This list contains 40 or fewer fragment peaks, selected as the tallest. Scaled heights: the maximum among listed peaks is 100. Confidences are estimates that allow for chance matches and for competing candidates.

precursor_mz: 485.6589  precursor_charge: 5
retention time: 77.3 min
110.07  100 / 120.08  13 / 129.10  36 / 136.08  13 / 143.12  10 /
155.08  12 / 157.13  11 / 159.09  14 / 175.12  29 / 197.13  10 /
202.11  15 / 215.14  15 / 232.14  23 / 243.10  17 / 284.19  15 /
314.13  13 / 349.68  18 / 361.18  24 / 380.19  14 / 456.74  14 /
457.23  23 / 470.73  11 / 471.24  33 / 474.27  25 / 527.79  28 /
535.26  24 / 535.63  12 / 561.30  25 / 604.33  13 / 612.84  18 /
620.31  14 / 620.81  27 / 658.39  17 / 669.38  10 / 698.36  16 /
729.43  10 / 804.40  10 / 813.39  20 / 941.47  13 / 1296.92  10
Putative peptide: QAIEHELHELGLLKDHSLEGR 99%
Modifications: none
Share of listed intensity explained: 67%
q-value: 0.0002
Protein: Glutaminyl-peptide cyclotransferase (QPCT, Q16769)
Position in protein: 272-292
Precursor neutral mass: 2423.258 Da
Cleavage: one end was not made by the enzyme
Assigned peaks: imm(H) 110.07; y8²⁺ 471.24; y1 175.12; y9²⁺ 527.79; b11-NH3²⁺ 620.81; y5 561.30; y4 474.27; b9-H2O²⁺ 535.26; y3 361.18; y2 232.14; y4-NH3 457.23; y7 813.39; y6²⁺ 349.68; y11²⁺ 612.84; y6 698.36; internal IEH 380.19; b11-H2O²⁺ 620.31; y8 941.47; y11-NH3²⁺ 604.33; b8-H2O²⁺ 470.73; y12²⁺ 669.38; b7-NH3 804.40

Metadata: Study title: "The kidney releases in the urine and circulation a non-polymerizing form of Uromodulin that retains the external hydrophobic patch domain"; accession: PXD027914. The sample was taken from Homo sapiens. The study asks whether a non-polymerizing form of uromodulin that keeps the external hydrophobic patch (THP+EHP) exists in urine and serum. Uromodulin was immunoprecipitated from human urine (after removing polymerizing THP) or from serum and digested with trypsin or chymotrypsin to map its C terminus by LC-MS/MS with different fragmentation modes. The digestion used trypsin. MS2 fragmentation method: HCD.